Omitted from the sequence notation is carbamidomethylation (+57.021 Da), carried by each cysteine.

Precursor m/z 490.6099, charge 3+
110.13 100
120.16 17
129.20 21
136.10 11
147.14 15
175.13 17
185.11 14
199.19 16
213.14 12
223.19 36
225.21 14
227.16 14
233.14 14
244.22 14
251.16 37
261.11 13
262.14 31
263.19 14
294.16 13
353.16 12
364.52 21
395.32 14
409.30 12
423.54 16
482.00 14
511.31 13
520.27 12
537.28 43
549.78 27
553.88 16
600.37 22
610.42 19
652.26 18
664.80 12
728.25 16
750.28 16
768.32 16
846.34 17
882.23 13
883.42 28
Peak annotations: y(1) (147.14), y(2) (244.22), y(4) (537.28), y(5) (652.26), y(6)++ (395.32), y(7) (846.34), y(9)++ (553.88), y(10)++ (610.42), b(2) (251.16), b(4) (511.31), y(1)-H2O (129.20), y(2)-NH3 (227.16), y(4)-NH3 (520.27), b(2)-H2O (233.14), a(2) (223.19), H immonium (110.13), F immonium (120.16)
Leading candidate: HLIFIGHDHRPK - 99%
Modifications: none | Molecular formula: C68H104N22O15 | Monoisotopic mass: 1468.8052 Da | Matched intensity: 52% | Organism: Salmonella phage | Observed mass: 1468.808 Da

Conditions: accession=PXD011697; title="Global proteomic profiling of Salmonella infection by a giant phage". Origin (species): Salmonella phage SPN3US. The digest was prepared with trypsin. Spectra were acquired on Orbitrap Fusion Lumos. Fragments were measured at unit resolution, so match them within 0.5 m/z.